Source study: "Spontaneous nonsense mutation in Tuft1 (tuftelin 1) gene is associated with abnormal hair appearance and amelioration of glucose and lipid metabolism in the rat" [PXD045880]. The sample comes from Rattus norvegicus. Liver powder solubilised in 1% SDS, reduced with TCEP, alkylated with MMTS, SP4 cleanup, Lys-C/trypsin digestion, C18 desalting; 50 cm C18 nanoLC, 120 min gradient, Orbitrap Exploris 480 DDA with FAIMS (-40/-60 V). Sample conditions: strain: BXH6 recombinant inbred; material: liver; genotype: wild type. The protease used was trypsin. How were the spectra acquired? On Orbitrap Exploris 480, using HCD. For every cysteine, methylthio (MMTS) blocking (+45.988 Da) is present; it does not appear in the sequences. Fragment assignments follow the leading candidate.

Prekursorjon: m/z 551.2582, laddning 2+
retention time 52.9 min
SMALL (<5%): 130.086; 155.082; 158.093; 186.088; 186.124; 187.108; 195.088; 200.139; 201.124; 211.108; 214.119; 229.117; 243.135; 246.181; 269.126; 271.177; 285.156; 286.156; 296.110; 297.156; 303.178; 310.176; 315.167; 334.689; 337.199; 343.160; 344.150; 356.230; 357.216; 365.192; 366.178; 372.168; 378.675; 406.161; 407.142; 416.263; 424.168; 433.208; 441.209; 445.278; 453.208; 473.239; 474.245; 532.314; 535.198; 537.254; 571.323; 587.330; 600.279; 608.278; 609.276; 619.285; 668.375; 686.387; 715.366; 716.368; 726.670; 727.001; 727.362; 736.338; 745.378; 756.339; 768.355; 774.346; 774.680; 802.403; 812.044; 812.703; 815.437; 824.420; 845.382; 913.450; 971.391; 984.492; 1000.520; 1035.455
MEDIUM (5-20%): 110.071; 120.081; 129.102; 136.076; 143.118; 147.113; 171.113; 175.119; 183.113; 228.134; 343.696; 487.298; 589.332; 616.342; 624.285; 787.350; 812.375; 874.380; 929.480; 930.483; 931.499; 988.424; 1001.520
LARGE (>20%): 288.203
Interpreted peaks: 147.113 = y1; 296.110 = y2; 424.168 = y3; 537.254 = y4; 269.126 = y4++; 624.285 = y5; 787.350 = y6; 874.380 = y7; 988.424 = y8; 228.134 = b2; 315.167 = b3; 129.102 = y1-H2O; 130.086 = y1-NH3; 406.161 = y3-H2O; 407.142 = y3-NH3; 971.391 = y8-NH3; 211.108 = b2-NH3; 297.156 = b3-H2O; 200.139 = a2; 136.076 = imm(Y)
Possible sequences:
1. LNSYSLQCK	confident, 99%
Modifications: only the fixed ones
Calculated mass: 1100.4995 Da
Precursor mass error: +2.2 ppm
Measured neutral mass: 1100.502 Da
Stretches of unproven order: none